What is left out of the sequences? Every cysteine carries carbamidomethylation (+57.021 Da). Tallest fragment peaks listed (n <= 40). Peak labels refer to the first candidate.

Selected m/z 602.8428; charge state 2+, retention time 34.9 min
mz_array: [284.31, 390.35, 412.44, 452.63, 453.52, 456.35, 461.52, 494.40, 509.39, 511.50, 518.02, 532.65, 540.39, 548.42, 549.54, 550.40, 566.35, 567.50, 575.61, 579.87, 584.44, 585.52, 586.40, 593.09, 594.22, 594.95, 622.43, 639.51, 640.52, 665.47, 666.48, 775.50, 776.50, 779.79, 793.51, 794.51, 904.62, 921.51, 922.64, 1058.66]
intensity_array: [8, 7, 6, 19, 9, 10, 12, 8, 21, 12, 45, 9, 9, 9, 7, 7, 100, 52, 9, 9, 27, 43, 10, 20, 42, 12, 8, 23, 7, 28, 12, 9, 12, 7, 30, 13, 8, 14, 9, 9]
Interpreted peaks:
566.35,y5
665.47,y6 +V
793.51,y7 +Q
461.52,y8++ +Q
518.02,y9++ +L
412.44,b4
540.39,b5 +Q
639.51,b6 +V
1058.66,b10
775.50,y7-H2O
776.50,y7-NH3
622.43,b6-NH3
284.31,b3 or y2
921.51,y8 or b9
594.22,precursor-H2O++
640.52,b6 iso1
666.48,y6 iso1
794.51,y7 iso1
Assignment: GLLQQVPNAHK
Confidence in the match: almost certain, 99%
Molecular formula: C53H89N17O15
Error: -1.1 ppm
Explained intensity: 55%
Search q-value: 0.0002
Order not shown by the fragments: G1-L2, P7-H10

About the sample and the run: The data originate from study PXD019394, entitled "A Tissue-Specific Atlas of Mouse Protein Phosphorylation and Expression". Species: Mus musculus. The digesting enzyme was trypsin. For these measurements the instrument was LTQ Orbitrap and fragmentation was done by CID. Fragment tolerance: 0.5 m/z.